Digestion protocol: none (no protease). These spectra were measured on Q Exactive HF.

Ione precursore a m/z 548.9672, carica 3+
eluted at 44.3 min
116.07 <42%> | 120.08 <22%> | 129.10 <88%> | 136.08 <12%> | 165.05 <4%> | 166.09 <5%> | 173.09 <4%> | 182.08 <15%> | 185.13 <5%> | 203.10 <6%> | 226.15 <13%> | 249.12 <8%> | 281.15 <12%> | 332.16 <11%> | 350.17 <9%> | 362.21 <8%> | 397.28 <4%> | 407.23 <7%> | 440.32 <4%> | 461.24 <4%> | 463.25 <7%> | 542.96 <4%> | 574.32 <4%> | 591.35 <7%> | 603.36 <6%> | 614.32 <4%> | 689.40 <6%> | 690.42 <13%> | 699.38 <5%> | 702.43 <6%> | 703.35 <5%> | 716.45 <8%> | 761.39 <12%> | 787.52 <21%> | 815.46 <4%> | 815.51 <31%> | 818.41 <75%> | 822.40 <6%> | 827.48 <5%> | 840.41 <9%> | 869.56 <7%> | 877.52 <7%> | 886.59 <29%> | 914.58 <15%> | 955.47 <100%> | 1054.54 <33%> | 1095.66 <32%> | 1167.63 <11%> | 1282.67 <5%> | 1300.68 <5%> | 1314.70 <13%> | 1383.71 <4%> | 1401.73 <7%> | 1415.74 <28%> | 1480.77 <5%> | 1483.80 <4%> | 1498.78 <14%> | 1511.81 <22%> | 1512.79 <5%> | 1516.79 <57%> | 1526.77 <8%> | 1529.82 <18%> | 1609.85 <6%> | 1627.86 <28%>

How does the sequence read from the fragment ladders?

The precursor appears at m/z 548.9672 with charge 3+; its neutral mass is 1643.880 Da.

The y series is read from the C-terminus and starts from water plus a proton (19.018):
y1 116.07: +97.05 = P
y2 203.10: +87.03 = S
y ion 614.32: +411.22 = a gap, not read here
y ion 761.39: +147.07 = F
y ion 818.41: +57.02 = G
y ion 955.47: +137.06 = H
y ion 1054.54: +99.07 = V
y ion 1167.63: +113.09 = L/I
y ion 1314.70: +147.07 = F
y ion 1415.74: +101.04 = T
y ion 1516.79: +101.05 = T
Last y ion to MH+: 128.10 = K

b ladder (N-terminus first), start = proton (1.007):
b ion 591.35: +590.34 = a gap, not read here
b ion 690.42: +99.07 = V
b ion 827.48: +137.06 = H
b ion 1529.82: +702.34 = a gap, not read here
(MH+ - H2O) less the final b ion: 97.06 = P

Partial sequence: KTTFLVHGF<gap 411.22>SP. Any L could be I.

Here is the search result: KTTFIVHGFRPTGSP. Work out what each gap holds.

411.22 = RPTG (calculated 411.223)
Calculated mass 1643.878 Da; observed 1643.880 Da.

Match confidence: almost certain, 99%
Fragment assignments: 116.07 (y1+); 120.08 (imm F); 203.10 (y2+); 249.12 (internal-TF); 332.16 (internal-TTF-H2O); 350.17 (internal-TTF); 362.21 (internal-TFI); 461.24 (b4-NH3+); 463.25 (internal-TTFI); 542.96 (precursor-H2O+++); 574.32 (b5-NH3+); 591.35 (b5+); 614.32 (y6+); 690.42 (b6+); 761.39 (y7+); 818.41 (y8+); 827.48 (b7+); 955.47 (y9+); 1054.54 (y10+); 1167.63 (y11+); 1314.70 (y12+); 1415.74 (y13+); 1498.78 (y14-H2O+); 1511.81 (b14-H2O+); 1512.79 (b14-NH3+); 1516.79 (y14+); 1529.82 (b14+)